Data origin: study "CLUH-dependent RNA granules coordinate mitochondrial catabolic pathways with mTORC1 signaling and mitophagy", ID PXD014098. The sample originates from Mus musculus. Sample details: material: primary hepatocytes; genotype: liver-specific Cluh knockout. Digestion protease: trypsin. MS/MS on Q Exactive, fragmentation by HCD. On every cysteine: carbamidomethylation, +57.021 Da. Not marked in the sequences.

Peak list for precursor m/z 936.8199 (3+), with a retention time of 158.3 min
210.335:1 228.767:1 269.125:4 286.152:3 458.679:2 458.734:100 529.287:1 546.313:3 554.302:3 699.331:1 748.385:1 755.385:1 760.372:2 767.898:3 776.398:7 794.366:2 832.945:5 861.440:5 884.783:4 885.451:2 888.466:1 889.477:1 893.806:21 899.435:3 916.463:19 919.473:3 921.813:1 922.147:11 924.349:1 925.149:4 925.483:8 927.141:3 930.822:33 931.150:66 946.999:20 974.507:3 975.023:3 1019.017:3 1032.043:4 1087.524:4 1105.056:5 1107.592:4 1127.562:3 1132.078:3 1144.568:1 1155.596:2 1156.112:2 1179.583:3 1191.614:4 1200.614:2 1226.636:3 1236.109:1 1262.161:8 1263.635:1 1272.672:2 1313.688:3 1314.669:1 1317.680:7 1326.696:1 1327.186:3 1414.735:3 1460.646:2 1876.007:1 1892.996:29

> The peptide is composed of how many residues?
Residue count: 25.

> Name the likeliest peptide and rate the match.
- ERAAATFNPELITHILDGSPENTRR (0.99)

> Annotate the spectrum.
| m/z | ion |
|---|---|
| 458.734 | y8++ |
| 931.150 | p-NH3+++ |
| 930.822 | p-H2O+++ |
| 1892.996 | b17 |
| 893.806 | y24+++ |
| 946.999 | b17++ |
| 916.463 | y8 |
| 1262.161 | y23++ |
| 1317.680 | b24++ |
| 776.398 | b14++ |
| 832.945 | b15++ |
| 1105.056 | y19++ |
| 1087.524 | b10 |
| 269.125 | b2-NH3 |
| 286.152 | b2 |
| 899.435 | y8-NH3 |
| 1132.078 | b21++ |
| 1313.688 | b12 |
| 1127.562 | y10-NH3 |
| 546.313 | y4 |
| 1226.636 | y22++ |
| 1414.735 | b13 |
| 1019.017 | b19++ |
| 767.898 | b14-NH3++ |
| 974.507 | y17++ |
| 1155.596 | y20++ |
| 1200.614 | b11 |
| 889.477 | b16++ |
| 1144.568 | y10 |
| 755.385 | y6-NH3 |
| 748.385 | y13++ |
| 529.287 | y4-NH3 |